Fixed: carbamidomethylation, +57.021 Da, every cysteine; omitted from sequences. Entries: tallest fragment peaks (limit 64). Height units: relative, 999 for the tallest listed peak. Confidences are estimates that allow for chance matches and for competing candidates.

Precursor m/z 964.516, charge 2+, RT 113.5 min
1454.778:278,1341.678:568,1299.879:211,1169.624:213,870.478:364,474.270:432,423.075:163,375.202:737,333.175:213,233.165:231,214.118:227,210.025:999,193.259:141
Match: IFNVLGDAIDQRGPVGEK (90%)
Molecular formula: C85H138N24O27 | Matched intensity: 62% | Cleavages seen: 6 of 17 | Precursor neutral mass: 1927.017 Da
Explained peaks:
375.202 → b3
1341.678 → y13
474.270 → b4
870.478 → y8
233.165 → a2
214.118 → int(NV)
333.175 → y3
1169.624 → y11

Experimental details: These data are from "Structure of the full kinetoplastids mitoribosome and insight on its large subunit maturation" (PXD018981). Organisms in this study: Leishmania tarentolae and Trypanosoma cruzi cruzi. Digested with trypsin. The instrument in this experiment was Q Exactive; ions were fragmented by HCD.